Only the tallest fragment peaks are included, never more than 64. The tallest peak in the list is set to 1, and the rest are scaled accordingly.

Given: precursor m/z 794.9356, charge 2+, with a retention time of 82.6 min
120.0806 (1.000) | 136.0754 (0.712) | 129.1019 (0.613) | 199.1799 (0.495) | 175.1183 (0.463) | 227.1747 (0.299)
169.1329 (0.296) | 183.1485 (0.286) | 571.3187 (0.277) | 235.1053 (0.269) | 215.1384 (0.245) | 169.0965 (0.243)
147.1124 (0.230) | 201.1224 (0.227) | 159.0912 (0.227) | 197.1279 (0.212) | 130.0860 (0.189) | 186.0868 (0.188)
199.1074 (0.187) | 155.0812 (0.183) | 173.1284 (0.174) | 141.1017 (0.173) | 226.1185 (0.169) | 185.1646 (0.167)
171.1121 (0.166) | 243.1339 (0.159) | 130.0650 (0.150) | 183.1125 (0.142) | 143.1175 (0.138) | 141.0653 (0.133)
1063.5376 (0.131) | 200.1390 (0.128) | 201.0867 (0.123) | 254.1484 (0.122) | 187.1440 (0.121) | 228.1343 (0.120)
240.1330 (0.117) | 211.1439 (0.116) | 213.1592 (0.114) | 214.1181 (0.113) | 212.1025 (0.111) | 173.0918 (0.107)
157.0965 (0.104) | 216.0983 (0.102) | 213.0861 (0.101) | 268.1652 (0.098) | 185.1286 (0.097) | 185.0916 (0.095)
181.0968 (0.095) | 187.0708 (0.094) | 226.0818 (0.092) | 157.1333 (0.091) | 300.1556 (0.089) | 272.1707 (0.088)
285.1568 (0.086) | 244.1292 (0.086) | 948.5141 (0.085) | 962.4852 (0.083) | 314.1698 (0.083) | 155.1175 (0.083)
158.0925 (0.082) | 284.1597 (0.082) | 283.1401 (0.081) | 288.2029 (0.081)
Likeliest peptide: LLEAVDTYIPTPTR
Reliability: 55%
Other possibilities: something unlisted (45%)
Neutral mass: 1587.857 Da
Assigned peaks:
136.0754 Imm-Y
199.1799 a2
175.1183 y1
227.1747 b2
571.3187 y5
1063.5376 y9
300.1556 int(EAV)
948.5141 y8
314.1698 int(LEA)
158.0925 y1-NH3

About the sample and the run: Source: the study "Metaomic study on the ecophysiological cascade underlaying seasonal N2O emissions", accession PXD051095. Sample details: organism: wastewater treatment plant microbial community; extract: total protein, tryptic peptides. Digestion of the proteins employed trypsin. Spectra from Q Exactive Plus, fragmentation method HCD.